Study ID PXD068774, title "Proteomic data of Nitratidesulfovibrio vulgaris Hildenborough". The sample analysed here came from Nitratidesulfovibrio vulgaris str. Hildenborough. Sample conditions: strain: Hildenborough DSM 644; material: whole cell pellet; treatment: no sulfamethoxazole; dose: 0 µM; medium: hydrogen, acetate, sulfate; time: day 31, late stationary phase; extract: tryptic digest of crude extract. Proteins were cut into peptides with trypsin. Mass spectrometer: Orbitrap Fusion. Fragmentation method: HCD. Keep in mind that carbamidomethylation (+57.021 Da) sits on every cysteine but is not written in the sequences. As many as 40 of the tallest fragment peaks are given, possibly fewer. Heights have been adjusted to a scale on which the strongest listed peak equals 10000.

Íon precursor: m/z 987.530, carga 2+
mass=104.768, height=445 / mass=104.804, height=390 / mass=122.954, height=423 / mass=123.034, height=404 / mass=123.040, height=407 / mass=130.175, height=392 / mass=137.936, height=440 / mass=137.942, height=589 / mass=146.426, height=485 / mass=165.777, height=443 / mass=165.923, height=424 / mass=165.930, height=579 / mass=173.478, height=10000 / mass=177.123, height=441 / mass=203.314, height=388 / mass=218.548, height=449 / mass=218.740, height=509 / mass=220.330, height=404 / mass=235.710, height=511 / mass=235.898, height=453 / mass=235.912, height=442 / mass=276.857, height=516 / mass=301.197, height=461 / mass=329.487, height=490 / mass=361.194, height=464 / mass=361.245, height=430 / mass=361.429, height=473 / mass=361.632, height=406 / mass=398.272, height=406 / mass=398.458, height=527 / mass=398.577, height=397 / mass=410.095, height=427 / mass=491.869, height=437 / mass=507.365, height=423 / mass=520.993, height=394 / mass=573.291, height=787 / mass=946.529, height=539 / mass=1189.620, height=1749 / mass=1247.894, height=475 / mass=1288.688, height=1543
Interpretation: SGSEVLIVGADGATTIATVGR, 60%
Precursor neutral mass: 1973.045 Da
Peak annotations:
  573.291 b6
  946.529 y10
  1189.620 y13
  1288.688 y14